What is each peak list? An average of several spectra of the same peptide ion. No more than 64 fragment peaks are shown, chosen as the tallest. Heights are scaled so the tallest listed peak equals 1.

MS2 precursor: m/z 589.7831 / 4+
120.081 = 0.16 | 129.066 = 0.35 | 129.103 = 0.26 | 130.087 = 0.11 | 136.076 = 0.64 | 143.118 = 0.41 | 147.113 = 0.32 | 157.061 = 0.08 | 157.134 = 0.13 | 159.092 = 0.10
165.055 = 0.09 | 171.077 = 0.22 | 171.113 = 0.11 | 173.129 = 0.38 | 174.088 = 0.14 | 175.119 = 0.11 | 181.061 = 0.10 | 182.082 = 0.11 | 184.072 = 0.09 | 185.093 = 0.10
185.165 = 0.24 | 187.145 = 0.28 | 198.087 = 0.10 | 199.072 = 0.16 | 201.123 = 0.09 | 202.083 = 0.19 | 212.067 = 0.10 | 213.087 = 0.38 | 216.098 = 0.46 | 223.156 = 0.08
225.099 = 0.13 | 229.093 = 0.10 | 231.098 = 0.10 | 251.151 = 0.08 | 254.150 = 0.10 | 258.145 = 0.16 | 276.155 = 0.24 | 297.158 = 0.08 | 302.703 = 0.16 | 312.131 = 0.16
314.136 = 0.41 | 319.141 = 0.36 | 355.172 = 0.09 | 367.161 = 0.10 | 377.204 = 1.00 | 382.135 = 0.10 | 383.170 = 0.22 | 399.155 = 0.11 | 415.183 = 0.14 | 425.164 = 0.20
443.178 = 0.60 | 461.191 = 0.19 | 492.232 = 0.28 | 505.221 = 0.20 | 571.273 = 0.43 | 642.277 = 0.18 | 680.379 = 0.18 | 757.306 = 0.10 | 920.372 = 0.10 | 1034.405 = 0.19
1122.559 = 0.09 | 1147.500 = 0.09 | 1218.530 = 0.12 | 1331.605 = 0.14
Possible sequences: {"TNNSIASSHILALNYDHWHY": 0.99}
Theoretical neutral mass: 2355.1032 Da | Share of listed intensity explained: 26% | Cleavages seen: 11 of 19 | Protein's organism: Escherichia coli | Order not shown by the fragments: T1-N2, N3-I10
Annotated peaks: 136.076 (immonium Y); 159.092 (immonium W); 182.082 (y1); 198.087 (b2-18); 199.072 (b2-17); 216.098 (b2); 312.131 (b3-18); 319.141 (y2); 383.170 (y8^3); 505.221 (y3); 642.277 (y4); 757.306 (y5); 920.372 (y6); 1034.405 (y7); 1147.500 (y8); 1218.530 (y9); 1331.605 (y10)

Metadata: The sample is from Escherichia coli. Peptide fragmentation: HCD.